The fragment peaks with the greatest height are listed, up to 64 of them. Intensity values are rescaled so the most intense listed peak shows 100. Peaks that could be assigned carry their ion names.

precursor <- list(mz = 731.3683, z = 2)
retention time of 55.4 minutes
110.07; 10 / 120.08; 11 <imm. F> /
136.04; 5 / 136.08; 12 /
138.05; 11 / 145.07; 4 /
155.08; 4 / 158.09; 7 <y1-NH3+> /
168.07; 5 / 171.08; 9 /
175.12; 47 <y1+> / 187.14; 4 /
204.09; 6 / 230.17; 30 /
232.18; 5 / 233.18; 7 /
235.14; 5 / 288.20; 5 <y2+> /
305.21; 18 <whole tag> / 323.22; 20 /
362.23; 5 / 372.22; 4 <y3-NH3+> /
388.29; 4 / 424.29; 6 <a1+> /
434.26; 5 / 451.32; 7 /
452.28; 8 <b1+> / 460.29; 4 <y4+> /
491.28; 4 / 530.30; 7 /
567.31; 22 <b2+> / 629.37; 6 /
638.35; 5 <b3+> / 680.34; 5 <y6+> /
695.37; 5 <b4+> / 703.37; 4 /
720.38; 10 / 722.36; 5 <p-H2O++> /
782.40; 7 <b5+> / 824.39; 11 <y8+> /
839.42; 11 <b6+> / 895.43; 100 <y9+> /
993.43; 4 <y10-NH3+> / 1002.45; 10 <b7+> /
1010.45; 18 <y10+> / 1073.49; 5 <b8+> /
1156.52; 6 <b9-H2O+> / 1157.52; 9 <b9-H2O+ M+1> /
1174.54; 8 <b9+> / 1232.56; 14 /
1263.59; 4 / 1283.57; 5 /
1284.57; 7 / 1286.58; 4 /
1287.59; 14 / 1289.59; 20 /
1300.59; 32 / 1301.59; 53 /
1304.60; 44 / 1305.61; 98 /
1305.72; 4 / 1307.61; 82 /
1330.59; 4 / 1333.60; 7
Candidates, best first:
1) (+304.21)-FDAGSGM(+31.99)ATIR - good
Modified residues: a TMTpro tag on the N-terminus and dioxidation on M7 | Molecular formula: C55[13C]7H101N15[15N]2O21S | Monoisotopic mass: 1460.7254 Da | Mass error: -2.3 ppm | Share of listed intensity explained: 37% | Bond coverage: 10 of 10 | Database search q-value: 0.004 | Protein: Basement membrane-specific heparan sulfate proteoglycan core protein (HSPG2, P98160) | Species: Homo sapiens

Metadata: organism=Homo sapiens. Proteins were proteolysed with trypsin. Spectra were acquired by HCD fragmentation; the instrument was Orbitrap Exploris 480.